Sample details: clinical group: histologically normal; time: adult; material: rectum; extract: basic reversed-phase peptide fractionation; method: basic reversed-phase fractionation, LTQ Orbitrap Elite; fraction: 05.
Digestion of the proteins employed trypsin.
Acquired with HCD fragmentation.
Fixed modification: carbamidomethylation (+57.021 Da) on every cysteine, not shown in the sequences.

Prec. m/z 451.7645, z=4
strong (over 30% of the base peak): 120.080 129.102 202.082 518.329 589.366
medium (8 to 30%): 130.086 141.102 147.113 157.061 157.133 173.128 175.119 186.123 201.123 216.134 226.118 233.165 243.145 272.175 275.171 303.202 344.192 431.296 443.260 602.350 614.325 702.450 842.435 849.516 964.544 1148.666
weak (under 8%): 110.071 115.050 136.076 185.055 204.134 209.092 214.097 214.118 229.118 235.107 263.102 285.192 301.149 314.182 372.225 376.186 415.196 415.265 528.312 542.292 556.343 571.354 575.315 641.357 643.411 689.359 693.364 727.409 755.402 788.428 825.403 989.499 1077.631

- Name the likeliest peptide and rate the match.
  1. ISNVNKALDFIASKGVK: very high

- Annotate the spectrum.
  imm F 120.080, y1-H2O 129.102, y1-NH3 130.086, y1 147.113, a2 173.128, KG internal 186.123, b2 201.123, SN internal 202.082, NV internal 214.118, SK internal 216.134, LD internal 229.118, DF-CO internal 235.107, NK internal 243.145, DF internal 263.102, y3-H2O 285.192, SNV internal 301.149, y3 303.202, NKA internal 314.182, ASKG internal 344.192, SKGV internal 372.225, LDF internal 376.186, SNVN internal 415.196, y4 431.296, y5 518.329, y6-H2O 571.354, y6 589.366, y7 702.450, b7 727.409, y8 849.516, y9 964.544, y10 1077.631, y11 1148.666

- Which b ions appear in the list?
  b2 and b7.

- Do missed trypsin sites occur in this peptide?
  2 missed, following K6 and K14.

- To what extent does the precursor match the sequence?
  Computed m/z 451.7636, giving +1.9 ppm error.